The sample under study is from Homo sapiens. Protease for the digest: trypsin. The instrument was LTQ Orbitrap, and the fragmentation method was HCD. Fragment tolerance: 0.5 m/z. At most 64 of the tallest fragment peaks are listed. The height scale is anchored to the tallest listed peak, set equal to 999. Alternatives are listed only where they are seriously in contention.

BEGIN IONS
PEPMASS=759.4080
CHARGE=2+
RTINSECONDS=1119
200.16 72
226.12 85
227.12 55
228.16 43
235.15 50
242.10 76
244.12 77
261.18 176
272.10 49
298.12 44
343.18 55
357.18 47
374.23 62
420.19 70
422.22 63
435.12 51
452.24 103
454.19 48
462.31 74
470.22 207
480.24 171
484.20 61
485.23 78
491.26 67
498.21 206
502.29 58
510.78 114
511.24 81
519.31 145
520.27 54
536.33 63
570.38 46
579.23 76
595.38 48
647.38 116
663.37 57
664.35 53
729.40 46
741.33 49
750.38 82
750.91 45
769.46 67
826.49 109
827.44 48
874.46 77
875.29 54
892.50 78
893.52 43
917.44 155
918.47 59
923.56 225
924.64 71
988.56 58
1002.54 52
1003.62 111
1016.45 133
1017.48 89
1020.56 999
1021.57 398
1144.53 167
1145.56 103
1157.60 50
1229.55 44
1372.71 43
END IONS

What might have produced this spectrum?
STATHPPGPAVQLNK (99%)

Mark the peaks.
- 242.10: b3-H2O
- 244.12: y2-NH3
- 261.18: y2
- 343.18: b4-H2O
- 357.18: y3-NH3
- 374.23: y3
- 462.31: y9(2+)
- 470.22: a5
- 480.24: b5-H2O
- 484.20: y4-H2O
- 485.23: y4-NH3
- 498.21: b5
- 502.29: y4
- 510.78: y10(2+)
- 595.38: b6
- 750.38: parent-H2O(2+)
- 769.46: y7
- 826.49: y8
- 827.44: y8+i
- 917.44: b10
- 918.47: b10+i
- 923.56: y9
- 924.64: y9+i
- 988.56: a11
- 1002.54: y10-H2O
- 1003.62: y10-NH3
- 1016.45: b11
- 1017.48: b11+i
- 1020.56: y10
- 1021.57: y10+i
- 1144.53: b12
- 1145.56: b12+i
- 1157.60: y11

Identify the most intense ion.
At m/z 1020.56: y10, corresponding to the last 10 residues (PPGPAVQLNK), charge 1+.

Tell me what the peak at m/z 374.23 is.
The peak at m/z 374.23 comes from y3, that is, the last 3 residues (LNK), charge 1+.

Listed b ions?
b5, b6, b10, b11 and b12.